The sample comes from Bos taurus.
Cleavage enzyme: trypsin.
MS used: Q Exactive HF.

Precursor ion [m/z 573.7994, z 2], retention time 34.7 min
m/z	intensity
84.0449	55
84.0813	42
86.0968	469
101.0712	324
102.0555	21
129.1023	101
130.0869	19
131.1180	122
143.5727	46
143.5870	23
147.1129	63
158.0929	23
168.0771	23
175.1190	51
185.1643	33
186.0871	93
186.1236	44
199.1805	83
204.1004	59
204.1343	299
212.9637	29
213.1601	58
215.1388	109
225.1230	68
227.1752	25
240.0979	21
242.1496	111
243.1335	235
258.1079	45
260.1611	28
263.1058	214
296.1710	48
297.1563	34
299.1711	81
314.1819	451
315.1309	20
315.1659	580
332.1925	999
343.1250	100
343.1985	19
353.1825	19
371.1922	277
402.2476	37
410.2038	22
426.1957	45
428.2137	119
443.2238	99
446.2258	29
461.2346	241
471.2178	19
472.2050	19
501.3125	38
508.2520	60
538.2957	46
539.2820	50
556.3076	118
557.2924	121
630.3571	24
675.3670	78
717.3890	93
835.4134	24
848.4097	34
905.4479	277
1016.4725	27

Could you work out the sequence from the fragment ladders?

The precursor has m/z 573.7994 and charge 2+, which gives a neutral mass of 1145.584 Da.

The y ions, taken from the C-terminus, build up from water plus a proton (19.018):
y1 175.1190: +156.1012 = R
y3 402.2476: +227.1286 = tentatively A + R, or L/I + N, or Q + V, order unknown
y4 501.3125: +99.0649 = V
y5 630.3571: +129.0446 = E
y6 717.3890: +87.0319 = S
y8 905.4479: +188.0589 = tentatively G + M, order unknown
Beyond the last y ion, up to the whole peptide (MH+): 241.14 = tentatively L/I + Q, order unknown

Here is the b series, read from the N-terminus and starting from a proton (1.007):
b2 242.1496: +241.1423 = tentatively L/I + Q, order unknown
b3 299.1711: +57.0215 = G

Joining the ladders at b 299.1711 and y 717.3890: 131.04 = M

So far the sequence reads [241.1423]GMSEV[227.1286]R, with masses in place of the unread parts.

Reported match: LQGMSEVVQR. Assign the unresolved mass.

LQ accounts for the 241.1423 gap (calc. 241.143).
VQ accounts for the 227.1286 gap (calc. 227.127).
Whole peptide: calculated 1145.586 Da, measured 1145.584.

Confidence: 99%
Interpreted peaks: 86.0968 [imm L/I]; 101.0712 [imm Q]; 905.4479 [y8]; 242.1496 [b2]; 717.3890 [y6]; 299.1711 [b3]; 225.1230 [b2-NH3]; 508.2520 [y9-H2O(2+)]; 84.0449 [imm E-H2O]; 175.1190 [y1]; 501.3125 [y4]; 402.2476 [y3]; 630.3571 [y5]; 158.0929 [y1-NH3]; 102.0555 [imm E]